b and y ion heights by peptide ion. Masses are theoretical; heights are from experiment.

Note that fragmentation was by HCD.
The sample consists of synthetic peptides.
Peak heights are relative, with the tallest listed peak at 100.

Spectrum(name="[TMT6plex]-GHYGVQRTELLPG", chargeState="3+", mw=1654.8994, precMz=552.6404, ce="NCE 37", MZ=np.array([173.0921, 629.3305, 685.8726, 743.4038, 742.4146, 424.2506, 287.1917, 322.6713, 514.2854, 587.3139, 286.1761, 564.8092, 616.8353, 644.3354, 436.2348, 871.4623]), ab=np.array([100, 79, 47, 13, 12, 10, 4, 3, 3, 3, 2, 2, 2, 2, 1, 1]), ann=["y2", "b9^2", "b10^2", "b5", "b11^2", "b2", "b1", "b4^2", "b7^2", "b3", "y3", "b8^2", "y11^2", "b4", "b6^2", "b6"])

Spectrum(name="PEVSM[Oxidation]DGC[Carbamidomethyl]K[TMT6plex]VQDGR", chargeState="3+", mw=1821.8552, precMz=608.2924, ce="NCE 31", MZ=np.array([227.1026, 798.8872, 749.3530, 574.8058, 232.1404, 863.4085, 326.1711, 632.3193, 705.8370, 796.3683, 475.2259, 674.8256, 413.2031, 574.2944, 347.1674, 466.2798, 546.2951, 175.1190, 625.2914, 738.8549, 560.2385]), ab=np.array([100, 96, 79, 59, 50, 48, 26, 25, 16, 14, 6, 6, 5, 5, 4, 4, 4, 3, 3, 2, 1]), ann=["b2", "y12^2", "y11^2", "y8^2", "y2", "y13^2", "b3", "y9^2", "y10^2", "b12^2", "y4", "b10^2", "b4", "y5", "y3", "y6^2", "y7^2", "y1", "b9^2", "b11^2", "b5"])

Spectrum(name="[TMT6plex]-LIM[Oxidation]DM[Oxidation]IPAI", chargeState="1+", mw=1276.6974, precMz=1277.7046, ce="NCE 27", MZ=np.array([978.5201, 718.4007, 865.4361, 456.3383, 1146.6100, 343.2543, 603.3737, 300.1918, 1075.5729, 935.4576]), ab=np.array([100, 31, 27, 14, 10, 9, 8, 4, 3, 2]), ann=["b6", "b4", "b5", "b2", "b8", "b1", "b3", "y3", "b7", "y8"])

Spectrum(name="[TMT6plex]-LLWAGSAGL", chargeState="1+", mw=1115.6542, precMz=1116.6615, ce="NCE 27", MZ=np.array([713.4548, 642.4177, 456.3383, 928.5453, 857.5082, 985.5668, 343.2543, 770.4763, 661.3304, 774.4145, 475.2511, 404.2140, 260.1605]), ab=np.array([100, 93, 85, 80, 61, 40, 37, 37, 14, 11, 6, 3, 1]), ann=["b4", "b3", "b2", "b7", "b6", "b8", "b1", "b5", "y7", "y8", "y6", "y5", "y3"])

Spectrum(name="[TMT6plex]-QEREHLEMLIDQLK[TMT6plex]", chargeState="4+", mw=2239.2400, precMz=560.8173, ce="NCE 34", MZ=np.array([698.3662, 641.8242, 376.2757, 576.3040, 489.3598, 812.4218, 754.9083, 732.4453, 384.5384, 876.4510, 428.2186, 617.4184, 541.9503, 465.9132, 511.7827, 455.2406, 245.1835, 366.7263, 545.3306, 845.5294]), ab=np.array([100, 92, 90, 44, 43, 31, 21, 15, 13, 13, 11, 11, 9, 5, 5, 4, 2, 1, 1, 1]), ann=["b9^2", "b8^2", "y1", "b7^2", "y2", "b11^2", "b10^2", "y4", "b7^3", "b12^2", "b8^3", "y3", "b11^3", "b9^3", "b6^2", "b5^2", "y2^2", "y4^2", "y7^2", "y5"])

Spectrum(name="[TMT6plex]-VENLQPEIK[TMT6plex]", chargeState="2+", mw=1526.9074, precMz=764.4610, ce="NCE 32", MZ=np.array([715.4551, 813.4668, 376.2757, 685.4082, 572.3242, 329.2386, 458.2812, 489.3598, 1039.5621, 1199.6833, 843.5137, 1070.6407, 1152.6462, 956.5978, 618.4024, 358.2312, 910.5195]), ab=np.array([100, 70, 32, 31, 27, 22, 22, 22, 15, 14, 13, 10, 9, 8, 4, 1, 1]), ann=["y4", "b5", "y1", "b4", "b3", "b1", "b2", "y2", "b7", "y8", "y5", "y7", "b8", "y6", "y3", "y4^2", "b6"])